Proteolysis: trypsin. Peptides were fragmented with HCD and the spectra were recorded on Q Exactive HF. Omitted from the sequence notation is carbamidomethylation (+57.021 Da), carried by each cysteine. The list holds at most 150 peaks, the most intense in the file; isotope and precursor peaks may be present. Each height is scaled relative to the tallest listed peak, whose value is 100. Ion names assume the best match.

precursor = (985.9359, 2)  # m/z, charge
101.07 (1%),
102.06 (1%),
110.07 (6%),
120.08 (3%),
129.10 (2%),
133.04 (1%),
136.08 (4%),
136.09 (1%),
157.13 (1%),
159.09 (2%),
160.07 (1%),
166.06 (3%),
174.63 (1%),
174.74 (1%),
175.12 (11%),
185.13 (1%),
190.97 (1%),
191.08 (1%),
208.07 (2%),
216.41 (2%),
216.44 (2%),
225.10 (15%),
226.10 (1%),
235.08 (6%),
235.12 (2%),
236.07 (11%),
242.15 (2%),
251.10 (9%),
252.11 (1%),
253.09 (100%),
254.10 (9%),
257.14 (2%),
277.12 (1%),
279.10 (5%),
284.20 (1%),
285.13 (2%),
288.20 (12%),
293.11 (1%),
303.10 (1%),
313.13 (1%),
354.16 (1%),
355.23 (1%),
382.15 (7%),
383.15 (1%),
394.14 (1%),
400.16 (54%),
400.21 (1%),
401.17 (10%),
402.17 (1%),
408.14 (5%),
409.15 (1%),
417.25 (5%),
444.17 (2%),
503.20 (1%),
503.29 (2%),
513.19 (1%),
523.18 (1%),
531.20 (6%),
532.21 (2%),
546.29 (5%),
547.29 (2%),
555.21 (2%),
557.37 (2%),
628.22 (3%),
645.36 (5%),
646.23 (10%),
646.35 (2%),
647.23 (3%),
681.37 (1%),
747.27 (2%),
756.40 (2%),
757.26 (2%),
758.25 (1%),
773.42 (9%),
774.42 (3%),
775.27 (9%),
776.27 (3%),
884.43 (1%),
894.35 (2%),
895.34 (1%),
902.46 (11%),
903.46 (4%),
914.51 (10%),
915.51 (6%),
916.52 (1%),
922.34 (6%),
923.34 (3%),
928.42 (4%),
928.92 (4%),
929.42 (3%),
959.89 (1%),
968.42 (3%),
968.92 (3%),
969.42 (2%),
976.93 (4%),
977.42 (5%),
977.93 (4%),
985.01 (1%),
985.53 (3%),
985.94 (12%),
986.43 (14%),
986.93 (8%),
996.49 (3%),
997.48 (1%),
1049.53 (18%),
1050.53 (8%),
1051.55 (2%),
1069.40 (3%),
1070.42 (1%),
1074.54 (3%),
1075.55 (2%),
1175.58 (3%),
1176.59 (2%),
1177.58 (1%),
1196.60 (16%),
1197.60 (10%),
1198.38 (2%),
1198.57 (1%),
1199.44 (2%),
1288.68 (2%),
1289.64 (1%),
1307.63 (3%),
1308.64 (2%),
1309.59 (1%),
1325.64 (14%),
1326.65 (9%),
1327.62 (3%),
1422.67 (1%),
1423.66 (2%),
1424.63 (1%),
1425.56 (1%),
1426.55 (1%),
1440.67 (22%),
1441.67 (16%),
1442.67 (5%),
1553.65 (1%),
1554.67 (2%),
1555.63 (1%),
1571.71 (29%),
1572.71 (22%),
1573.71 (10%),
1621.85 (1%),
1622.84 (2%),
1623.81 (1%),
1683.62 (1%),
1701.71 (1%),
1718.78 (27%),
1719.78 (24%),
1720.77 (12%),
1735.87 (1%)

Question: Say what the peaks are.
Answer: 101.07 imm. Q, 102.06 imm. E, 110.07 imm. H, 120.08 imm. F, 175.12 y1, 225.10 a2, 226.10 a2 M+1, 235.08 b2-H2O, 253.09 b2, 254.10 b2 M+1, 257.14 internal HF-CO, 277.12 internal EF, 285.13 internal HF, 288.20 y2, 382.15 b3-H2O, 394.14 internal FMD, 400.16 b3, 401.17 b3 M+1, 402.17 b3 M+2, 417.25 y3, 503.20 a4, 513.19 b4-H2O, 523.18 internal FMDE, 531.20 b4, 532.21 b4 M+1, 546.29 y4, 547.29 y4 M+1, 628.22 b5-H2O, 645.36 y5, 646.23 b5, 757.26 b6-H2O, 773.42 y6, 774.42 y6 M+1, 775.27 b6, 776.27 b6 M+1, 894.35 a7, 895.34 a7 M+1, 902.46 y7, 903.46 y7 M+1, 922.34 b7, 923.34 b7 M+1, 928.42 y14²⁺, 928.92 y14²⁺ M+1, 929.42 y14²⁺ M+2, 976.93 parent-H2O²⁺, 977.42 parent-NH3²⁺, 977.93 parent-NH3²⁺ M+1, 985.94 parent²⁺, 1049.53 y8, 1050.53 y8 M+1, 1069.40 b8, 1196.60 y9, 1197.60 y9 M+1, 1307.63 y10-H2O, 1308.64 y10-H2O M+1, 1325.64 y10, 1326.65 y10 M+1, 1422.67 y11-H2O, 1423.66 y11-H2O M+1, 1440.67 y11, 1441.67 y11 M+1, 1442.67 y11 M+2, 1554.67 y12-NH3, 1571.71 y12, 1572.71 y12 M+1, 1573.71 y12 M+2, 1718.78 y13, 1719.78 y13 M+1, 1720.77 y13 M+2

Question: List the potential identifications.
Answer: DHFMDEFFEQVEEIR [confident]

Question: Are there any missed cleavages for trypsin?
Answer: No missed cleavages.

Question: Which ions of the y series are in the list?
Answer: y1, y2, y3, y4, y5, y6, y7, y8, y9, y10, y11, y12, y13 and y14.